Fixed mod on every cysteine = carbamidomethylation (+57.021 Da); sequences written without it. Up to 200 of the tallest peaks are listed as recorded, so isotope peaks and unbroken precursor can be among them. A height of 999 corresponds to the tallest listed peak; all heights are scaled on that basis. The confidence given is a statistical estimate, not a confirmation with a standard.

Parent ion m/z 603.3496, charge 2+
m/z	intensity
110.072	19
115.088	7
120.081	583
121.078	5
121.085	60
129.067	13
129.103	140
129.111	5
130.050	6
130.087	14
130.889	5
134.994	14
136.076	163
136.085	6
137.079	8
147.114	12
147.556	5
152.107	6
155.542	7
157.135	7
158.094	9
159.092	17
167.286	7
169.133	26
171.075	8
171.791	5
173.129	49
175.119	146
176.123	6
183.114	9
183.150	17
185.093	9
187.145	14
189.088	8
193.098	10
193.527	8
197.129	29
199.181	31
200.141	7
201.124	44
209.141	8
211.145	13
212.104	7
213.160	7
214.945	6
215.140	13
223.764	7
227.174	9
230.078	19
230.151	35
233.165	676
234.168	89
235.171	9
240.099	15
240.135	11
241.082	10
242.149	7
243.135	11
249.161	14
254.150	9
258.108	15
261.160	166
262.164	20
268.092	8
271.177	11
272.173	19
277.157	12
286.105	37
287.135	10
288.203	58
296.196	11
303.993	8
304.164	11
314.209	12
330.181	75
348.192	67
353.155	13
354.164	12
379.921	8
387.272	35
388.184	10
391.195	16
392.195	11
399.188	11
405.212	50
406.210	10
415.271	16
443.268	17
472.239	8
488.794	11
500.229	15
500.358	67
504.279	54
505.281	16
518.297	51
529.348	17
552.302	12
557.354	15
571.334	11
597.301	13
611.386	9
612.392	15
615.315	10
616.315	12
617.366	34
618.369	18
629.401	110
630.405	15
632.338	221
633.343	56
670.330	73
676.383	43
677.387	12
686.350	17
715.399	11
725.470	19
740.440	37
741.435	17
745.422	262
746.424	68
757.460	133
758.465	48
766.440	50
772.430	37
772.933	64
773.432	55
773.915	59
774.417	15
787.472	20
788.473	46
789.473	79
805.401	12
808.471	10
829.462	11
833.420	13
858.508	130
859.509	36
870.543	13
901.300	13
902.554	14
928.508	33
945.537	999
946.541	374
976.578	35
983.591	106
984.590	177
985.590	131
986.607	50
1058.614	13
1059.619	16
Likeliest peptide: FISLLNLTER
P(correct): 99%
PTMs: none | Molecular formula: C55H92N14O16 | Error: +2.5 ppm | Intensity explained: 61% | Protein: BRCA2 and CDKN1A-interacting protein (BCCIP, Q9P287) | Protein's organism: Homo sapiens | Observed mass: 1204.685 Da | Residues whose order the peaks leave open: none
What each peak is: imm F (120.081); imm F isotope (121.085); y1-NH3 (158.094); internal IS-CO (173.129); y1 (175.119); y1 isotope (176.123); internal IS-H2O (183.114); internal LT-CO (187.145); internal LT-H2O (197.129); internal LL-CO (199.181); internal IS (201.124); internal LT (215.140); internal LL (227.174); a2 (233.165); a2 isotope (234.168); a2 2nd isotope (235.171); b2 (261.160); b2 isotope (262.164); y2-NH3 (287.135); internal ISL-H2O (296.196); y2 (304.164); internal ISL (314.209); b3-H2O (330.181); b3 (348.192); y3-NH3 (388.184); y3 (405.212); b4-H2O (443.268); y4 (518.297); y5-NH3 (615.315); y5 (632.338); y5 isotope (633.343); y6 (745.422); y6 isotope (746.424); y7 (858.508); y7 isotope (859.509); y8-NH3 (928.508); y8 (945.537); y8 isotope (946.541); y9 (1058.614); y9 isotope (1059.619)

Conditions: The analysed material came from Homo sapiens. Ions fragmented via HCD.